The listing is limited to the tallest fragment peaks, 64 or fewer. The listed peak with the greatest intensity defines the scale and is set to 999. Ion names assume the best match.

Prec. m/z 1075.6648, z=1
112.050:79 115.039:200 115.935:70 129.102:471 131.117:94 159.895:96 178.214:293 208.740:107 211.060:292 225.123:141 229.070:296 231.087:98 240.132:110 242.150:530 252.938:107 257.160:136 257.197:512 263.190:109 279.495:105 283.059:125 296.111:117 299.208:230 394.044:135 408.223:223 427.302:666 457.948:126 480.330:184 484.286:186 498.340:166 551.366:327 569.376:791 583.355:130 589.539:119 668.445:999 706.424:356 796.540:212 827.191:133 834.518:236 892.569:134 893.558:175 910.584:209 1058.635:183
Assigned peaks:
m/z 408.22: y3
m/z 706.42: y6
m/z 834.52: y7
m/z 242.15: b2
m/z 498.34: b4
m/z 569.38: b5
m/z 668.45: b6
m/z 796.54: b7
m/z 910.58: b8
m/z 480.33: b4-H2O
m/z 551.37: b5-H2O
m/z 892.57: b8-H2O
m/z 893.56: b8-NH3
m/z 1058.64: p-NH3
m/z 257.16: int QK
m/z 257.20: int KK
m/z 299.21: int KAV
m/z 427.30: int KKAV
Matches: {"IQKKAVKNF": "near certain, 99%"}
Modified residues: none
Formula: C50H86N14O12
Calculated monoisotopic mass: 1074.6550 Da
Error: +2.4 ppm
Backbone bonds with an ion: 7 of 8
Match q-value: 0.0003
Order not fixed by the main ion series: I1-Q2

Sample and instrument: The sample was obtained from Homo sapiens. Experimental condition: extract: HLA-I bound peptides (immunoprecipitation). Enzyme: none (no digestion step). The peptide ions were fragmented by HCD; the mass spectrometer was Orbitrap Fusion Lumos.